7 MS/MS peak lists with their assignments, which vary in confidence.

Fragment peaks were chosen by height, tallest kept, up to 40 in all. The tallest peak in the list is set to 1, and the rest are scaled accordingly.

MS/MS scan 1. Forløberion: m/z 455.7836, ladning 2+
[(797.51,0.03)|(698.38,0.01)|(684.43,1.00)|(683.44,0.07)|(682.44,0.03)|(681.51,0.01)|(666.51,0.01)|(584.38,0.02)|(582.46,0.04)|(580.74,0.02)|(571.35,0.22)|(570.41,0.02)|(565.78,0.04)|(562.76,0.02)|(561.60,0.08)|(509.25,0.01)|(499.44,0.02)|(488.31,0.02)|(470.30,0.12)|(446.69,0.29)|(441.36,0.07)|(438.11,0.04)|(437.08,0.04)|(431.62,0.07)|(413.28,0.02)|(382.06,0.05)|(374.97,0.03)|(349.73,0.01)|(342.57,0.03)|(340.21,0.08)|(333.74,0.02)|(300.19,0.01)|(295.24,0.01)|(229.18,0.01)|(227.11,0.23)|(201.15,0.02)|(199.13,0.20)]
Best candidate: IILTGLDR(+10.01) [99%]
Calculated monoisotopic mass: 909.5523 Da
Protein: Poly(ribitol-phosphate) beta-N-acetylglucosaminyltransferase TarS (tarS, A0A0H3JPC6)
Species: Staphylococcus aureus
Precursor neutral mass: 909.553 Da
Fragment assignments: 684.43 [y6], 446.69 [precursor-H2O²⁺], 227.11 [b2], 571.35 [y5], 199.13 [a2], 470.30 [y4], 340.21 [b3], 441.36 [b4], 797.51 [y7], 413.28 [y3], 300.19 [y2]

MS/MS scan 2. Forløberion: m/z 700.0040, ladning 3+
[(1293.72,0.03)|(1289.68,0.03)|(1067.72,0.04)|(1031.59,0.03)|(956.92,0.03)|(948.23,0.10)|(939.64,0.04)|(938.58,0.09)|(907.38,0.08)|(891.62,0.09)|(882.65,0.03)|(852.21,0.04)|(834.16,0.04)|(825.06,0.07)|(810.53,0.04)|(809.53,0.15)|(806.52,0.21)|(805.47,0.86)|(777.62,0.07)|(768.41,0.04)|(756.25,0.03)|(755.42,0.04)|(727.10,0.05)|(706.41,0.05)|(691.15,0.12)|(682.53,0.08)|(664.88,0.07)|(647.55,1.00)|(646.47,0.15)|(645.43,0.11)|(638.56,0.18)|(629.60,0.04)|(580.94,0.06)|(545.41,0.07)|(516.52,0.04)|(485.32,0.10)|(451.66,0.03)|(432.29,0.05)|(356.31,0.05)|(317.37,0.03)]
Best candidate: (+57.02)-SFREEVPEEEYTIDIGK [55%] / SFRE(+57.02)EVPEEEYTIDIGK [5%] / SFREE(+57.02)VPEEEYTIDIGK [5%]
Positional isomers that this scan does not fully resolve.
Precursor neutral mass: 2096.990 Da
Fragment assignments under the best match: 647.55 [y11²⁺], 805.47 [b6], 806.52 [b6 13C], 638.56 [y11-H2O²⁺], 809.53 [y7], 646.47 [y6], 645.43 [b10²⁺], 948.23 [b15²⁺], 938.58 [y8], 891.62 [b14²⁺], 545.41 [y5], 825.06 [b13-H2O²⁺], 580.94 [b9²⁺], 706.41 [b5], 727.10 [b11²⁺], 432.29 [y4], 834.16 [b13²⁺], 810.53 [y7 13C], 516.52 [b8²⁺], 768.41 [b12-H2O²⁺], 1067.72 [y9], 939.64 [y8 13C], 1031.59 [b8], 1293.72 [y11], 317.37 [y3], 882.65 [b14-H2O²⁺], 1289.68 [b10]

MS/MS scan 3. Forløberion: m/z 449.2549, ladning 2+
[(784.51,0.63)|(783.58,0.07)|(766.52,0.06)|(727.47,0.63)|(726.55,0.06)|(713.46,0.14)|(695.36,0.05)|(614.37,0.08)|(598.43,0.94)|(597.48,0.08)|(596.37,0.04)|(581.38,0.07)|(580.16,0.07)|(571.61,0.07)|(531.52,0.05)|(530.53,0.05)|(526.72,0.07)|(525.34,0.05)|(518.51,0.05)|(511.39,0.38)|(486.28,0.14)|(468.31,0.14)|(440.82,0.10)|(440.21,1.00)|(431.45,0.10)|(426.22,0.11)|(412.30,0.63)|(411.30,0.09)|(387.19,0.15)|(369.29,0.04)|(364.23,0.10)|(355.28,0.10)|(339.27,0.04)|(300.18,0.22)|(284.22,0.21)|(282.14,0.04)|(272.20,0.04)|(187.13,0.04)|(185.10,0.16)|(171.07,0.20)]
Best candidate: LGESVQVR(+10.01) [99%]
Calculated monoisotopic mass: 896.4955 Da
Protein: Conserved virulence factor B (cvfB, Q99U93)
Species: Staphylococcus aureus
Precursor neutral mass: 896.495 Da
Fragment assignments: 440.21 [precursor-H2O²⁺], 598.43 [y5], 784.51 [y7], 412.30 [y3], 727.47 [y6], 511.39 [y4], 300.18 [b3], 284.22 [y2], 171.07 [b2], 185.10 [y1], 387.19 [b4], 486.28 [b5], 713.46 [b7], 468.31 [b5-H2O], 364.23 [y6²⁺], 355.28 [y6-H2O²⁺], 614.37 [b6], 766.52 [y7-H2O], 695.36 [b7-H2O], 369.29 [b4-H2O], 282.14 [b3-H2O], 272.20 [a3], 596.37 [b6-H2O]

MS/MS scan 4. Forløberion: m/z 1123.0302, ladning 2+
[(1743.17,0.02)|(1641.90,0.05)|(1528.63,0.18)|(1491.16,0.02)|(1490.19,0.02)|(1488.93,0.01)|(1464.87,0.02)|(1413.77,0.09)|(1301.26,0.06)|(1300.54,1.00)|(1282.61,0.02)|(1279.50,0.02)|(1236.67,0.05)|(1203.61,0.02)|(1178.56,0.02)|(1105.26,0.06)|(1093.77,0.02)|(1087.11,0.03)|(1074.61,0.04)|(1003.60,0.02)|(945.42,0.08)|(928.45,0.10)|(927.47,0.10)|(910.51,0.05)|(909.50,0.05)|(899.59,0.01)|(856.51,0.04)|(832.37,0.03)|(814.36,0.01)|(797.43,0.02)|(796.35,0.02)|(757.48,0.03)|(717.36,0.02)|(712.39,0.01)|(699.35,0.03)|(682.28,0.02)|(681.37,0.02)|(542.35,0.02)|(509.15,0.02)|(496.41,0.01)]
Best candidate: ATDNTTIDIPEAM(+15.99)VNTELDR(+10.01) [99%]
Calculated monoisotopic mass: 2244.0455 Da
Protein: Trigger factor (tig, P66934)
Species: Staphylococcus aureus
Precursor neutral mass: 2244.046 Da
Fragment assignments: 1300.54 [y11], 1528.63 [y13], 928.45 [b9-NH3], 927.47 [b9-H2O], 1413.77 [y12], 945.42 [b9], 1641.90 [y14], 1074.61 [y9], 856.51 [y7], 757.48 [y6], 699.35 [b7-H2O], 832.37 [b8], 1203.61 [y10], 1003.60 [y8], 542.35 [y4]

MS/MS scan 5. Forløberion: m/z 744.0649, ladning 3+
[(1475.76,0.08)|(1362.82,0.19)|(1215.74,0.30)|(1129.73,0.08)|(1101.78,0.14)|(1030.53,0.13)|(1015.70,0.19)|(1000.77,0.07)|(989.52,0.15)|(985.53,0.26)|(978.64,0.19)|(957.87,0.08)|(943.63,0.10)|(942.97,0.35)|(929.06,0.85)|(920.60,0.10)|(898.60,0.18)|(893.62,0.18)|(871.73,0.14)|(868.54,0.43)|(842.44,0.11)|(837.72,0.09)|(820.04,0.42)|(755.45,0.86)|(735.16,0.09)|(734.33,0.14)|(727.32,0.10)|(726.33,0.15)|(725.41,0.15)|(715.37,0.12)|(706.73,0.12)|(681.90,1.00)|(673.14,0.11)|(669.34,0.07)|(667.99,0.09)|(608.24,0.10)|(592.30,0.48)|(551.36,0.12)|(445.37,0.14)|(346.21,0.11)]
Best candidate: (+26.02)-ADIIDNSIFYALSVLKM(+15.99)FK [35%]
Precursor neutral mass: 2229.173 Da
Fragment assignments: 681.90 [b12²⁺ or y11²⁺], 755.45 [b7], 868.54 [y7 or b8], 1215.74 [y10], 1015.70 [b9], 1362.82 [y11 or b12], 725.41 [b13²⁺], 551.36 [y4-H2O], 673.14 [b12-H2O²⁺ or y11-H2O²⁺], 608.24 [y10²⁺], 1475.76 [y12], 1000.77 [y17-H2O²⁺]

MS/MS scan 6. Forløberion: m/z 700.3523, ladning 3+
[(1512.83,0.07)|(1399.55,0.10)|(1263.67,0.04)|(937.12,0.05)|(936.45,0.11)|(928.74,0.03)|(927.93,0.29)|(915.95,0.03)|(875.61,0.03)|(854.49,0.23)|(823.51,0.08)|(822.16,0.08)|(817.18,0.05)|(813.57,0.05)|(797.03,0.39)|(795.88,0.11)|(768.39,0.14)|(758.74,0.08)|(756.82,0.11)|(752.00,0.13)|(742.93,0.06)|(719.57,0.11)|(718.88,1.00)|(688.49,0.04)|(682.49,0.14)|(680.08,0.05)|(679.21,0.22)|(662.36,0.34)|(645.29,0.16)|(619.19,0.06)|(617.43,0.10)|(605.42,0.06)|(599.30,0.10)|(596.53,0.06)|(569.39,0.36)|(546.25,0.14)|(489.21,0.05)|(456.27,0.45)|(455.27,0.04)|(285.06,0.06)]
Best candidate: EDFDGVLNEFDK(+8.01)IIGVDR(+10.01) [99%]
Calculated monoisotopic mass: 2098.0338 Da
Protein: Probable endonuclease 4 (nfo, A6QHA0)
Species: Staphylococcus aureus
Precursor neutral mass: 2098.035 Da
Fragment assignments: 718.88 [y12²⁺], 456.27 [y4], 797.03 [y14²⁺], 569.39 [y5], 662.36 [y11²⁺], 927.93 [y16²⁺], 854.49 [y15²⁺], 645.29 [b6-H2O], 546.25 [b5-H2O], 682.49 [y6], 768.39 [y13²⁺], 756.82 [b13-H2O²⁺], 1399.55 [b12-H2O], 1512.83 [b13-H2O], 596.53 [y10-H2O²⁺], 619.19 [y16³⁺], 605.42 [y10²⁺], 489.21 [b4-H2O], 813.57 [b14-H2O²⁺], 1263.67 [b11-H2O]

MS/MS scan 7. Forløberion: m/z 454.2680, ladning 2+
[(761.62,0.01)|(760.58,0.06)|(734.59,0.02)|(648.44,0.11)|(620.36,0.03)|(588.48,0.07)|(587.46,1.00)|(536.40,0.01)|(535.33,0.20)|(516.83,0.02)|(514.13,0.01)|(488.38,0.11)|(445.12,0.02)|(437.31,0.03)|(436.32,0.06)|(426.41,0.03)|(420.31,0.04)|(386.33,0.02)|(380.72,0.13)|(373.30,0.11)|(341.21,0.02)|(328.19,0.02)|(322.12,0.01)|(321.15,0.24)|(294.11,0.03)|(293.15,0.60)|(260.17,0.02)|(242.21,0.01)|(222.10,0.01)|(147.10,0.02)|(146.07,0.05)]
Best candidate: (+26.02)-FFVDIIK [75%]
Precursor neutral mass: 906.521 Da
Fragment assignments: 587.46 [y5], 293.15 [a2], 321.15 [b2], 535.33 [b4], 373.30 [y3], 488.38 [y4], 648.44 [b5], 588.48 [y5 13C], 146.07 [a1], 420.31 [b3], 620.36 [a5], 734.59 [y6], 536.40 [b4 13C]

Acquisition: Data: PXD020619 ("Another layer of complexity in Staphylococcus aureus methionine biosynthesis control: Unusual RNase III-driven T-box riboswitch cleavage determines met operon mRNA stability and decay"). Sample species: Staphylococcus aureus subsp. aureus str. Newman. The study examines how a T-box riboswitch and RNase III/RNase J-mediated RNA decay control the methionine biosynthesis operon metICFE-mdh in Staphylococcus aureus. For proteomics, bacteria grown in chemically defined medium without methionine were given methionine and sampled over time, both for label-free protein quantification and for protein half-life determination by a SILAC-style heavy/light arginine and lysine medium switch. The digestion used trypsin. Expect fragment mass errors of up to 0.5 m/z.